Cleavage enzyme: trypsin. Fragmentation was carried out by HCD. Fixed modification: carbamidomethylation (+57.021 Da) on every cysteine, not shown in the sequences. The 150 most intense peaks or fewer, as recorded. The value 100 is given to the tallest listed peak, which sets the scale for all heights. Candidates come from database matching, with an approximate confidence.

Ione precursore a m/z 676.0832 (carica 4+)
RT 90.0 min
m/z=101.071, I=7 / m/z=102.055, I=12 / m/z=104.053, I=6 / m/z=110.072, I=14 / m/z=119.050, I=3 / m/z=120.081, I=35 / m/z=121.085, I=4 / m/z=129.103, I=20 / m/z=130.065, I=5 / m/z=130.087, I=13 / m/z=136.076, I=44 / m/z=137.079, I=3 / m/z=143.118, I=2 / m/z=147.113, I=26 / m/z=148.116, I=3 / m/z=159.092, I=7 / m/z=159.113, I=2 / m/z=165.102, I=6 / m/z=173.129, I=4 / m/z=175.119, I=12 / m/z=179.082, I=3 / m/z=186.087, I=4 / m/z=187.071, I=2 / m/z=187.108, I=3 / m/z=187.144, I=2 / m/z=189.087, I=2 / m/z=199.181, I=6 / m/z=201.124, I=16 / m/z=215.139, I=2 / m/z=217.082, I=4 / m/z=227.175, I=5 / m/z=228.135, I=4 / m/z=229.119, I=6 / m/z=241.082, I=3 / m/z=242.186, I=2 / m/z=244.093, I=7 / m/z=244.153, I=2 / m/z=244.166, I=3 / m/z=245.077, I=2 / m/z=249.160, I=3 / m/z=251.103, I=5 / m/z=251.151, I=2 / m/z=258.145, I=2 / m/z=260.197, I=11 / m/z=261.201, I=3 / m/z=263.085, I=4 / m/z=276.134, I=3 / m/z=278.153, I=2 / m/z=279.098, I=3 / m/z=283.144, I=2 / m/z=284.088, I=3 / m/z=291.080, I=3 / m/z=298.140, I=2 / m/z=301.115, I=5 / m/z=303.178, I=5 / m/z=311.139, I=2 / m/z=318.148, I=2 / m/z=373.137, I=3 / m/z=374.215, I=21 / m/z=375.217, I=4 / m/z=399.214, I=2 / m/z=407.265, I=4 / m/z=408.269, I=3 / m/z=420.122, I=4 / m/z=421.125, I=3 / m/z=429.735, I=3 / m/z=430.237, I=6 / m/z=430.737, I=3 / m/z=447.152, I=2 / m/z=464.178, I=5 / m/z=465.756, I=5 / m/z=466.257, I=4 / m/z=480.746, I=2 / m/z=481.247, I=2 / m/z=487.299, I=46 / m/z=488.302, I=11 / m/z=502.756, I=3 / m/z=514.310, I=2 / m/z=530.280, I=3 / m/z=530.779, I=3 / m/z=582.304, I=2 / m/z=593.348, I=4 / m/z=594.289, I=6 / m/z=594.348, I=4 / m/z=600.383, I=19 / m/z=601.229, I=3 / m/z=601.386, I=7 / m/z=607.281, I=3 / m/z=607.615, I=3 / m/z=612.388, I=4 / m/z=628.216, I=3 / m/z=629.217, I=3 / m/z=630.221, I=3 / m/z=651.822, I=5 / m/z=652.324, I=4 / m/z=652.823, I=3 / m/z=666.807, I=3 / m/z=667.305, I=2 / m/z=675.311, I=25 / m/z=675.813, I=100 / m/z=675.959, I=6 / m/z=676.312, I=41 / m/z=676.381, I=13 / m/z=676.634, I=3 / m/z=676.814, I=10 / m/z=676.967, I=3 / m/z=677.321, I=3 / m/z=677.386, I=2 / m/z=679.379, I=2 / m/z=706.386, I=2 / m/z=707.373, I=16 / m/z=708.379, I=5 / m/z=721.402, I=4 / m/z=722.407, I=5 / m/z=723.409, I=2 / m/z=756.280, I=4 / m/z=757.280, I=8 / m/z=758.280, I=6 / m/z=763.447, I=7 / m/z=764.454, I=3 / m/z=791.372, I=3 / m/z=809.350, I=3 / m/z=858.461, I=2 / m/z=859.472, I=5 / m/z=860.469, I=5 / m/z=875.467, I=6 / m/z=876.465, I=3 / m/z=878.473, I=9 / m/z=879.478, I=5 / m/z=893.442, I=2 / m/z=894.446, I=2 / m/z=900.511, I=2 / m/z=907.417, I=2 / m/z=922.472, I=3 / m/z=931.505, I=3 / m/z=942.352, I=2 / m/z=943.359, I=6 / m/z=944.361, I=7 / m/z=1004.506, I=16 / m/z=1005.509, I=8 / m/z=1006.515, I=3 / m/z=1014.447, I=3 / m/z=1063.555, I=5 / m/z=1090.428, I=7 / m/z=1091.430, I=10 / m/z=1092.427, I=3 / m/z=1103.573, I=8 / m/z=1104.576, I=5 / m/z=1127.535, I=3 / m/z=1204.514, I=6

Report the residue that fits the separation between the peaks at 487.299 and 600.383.
Peak-to-peak difference 113.084; matches leucine or isoleucine (L/I), residue mass 113.084.

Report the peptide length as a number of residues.
It has 23 residues.

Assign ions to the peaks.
{"175.119": "y1", "303.178": "y2", "374.215": "y3", "487.299": "y4", "244.153": "y4^2", "600.383": "y5", "763.447": "y6", "878.473": "y7", "1063.555": "y9", "229.119": "b2", "594.289": "b5", "707.373": "b6", "875.467": "b8", "1004.506": "b9", "502.756": "b9^2", "1103.573": "b10", "201.124": "a2", "679.379": "a6", "298.140": "internal PAE", "301.115": "internal GQD", "373.137": "internal QED", "464.178": "internal DYGQ", "101.071": "immonium Q", "102.055": "immonium E", "110.072": "immonium H", "136.076": "immonium Y", "137.079": "immonium Y iso1", "375.217": "y3 iso1", "488.302": "y4 iso1", "601.386": "y5 iso1", "708.379": "b6 iso1", "764.454": "y6 iso1", "876.465": "b8 iso1", "879.478": "y7 iso1", "1005.509": "b9 iso1", "1006.515": "b9 iso2", "1104.576": "b10 iso1"}

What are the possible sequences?
DILDHLPAEVQEDYGQDYILAQR 0.99

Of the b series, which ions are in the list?
b2, b5, b6, b8, b9 and b10.

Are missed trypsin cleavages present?
Zero missed sites.

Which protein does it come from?
17-beta-hydroxysteroid dehydrogenase type 2 (HSD17B2, P37059), residues 282 to 304.

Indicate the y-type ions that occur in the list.
y1, y2, y3, y4, y5, y6, y7 and y9.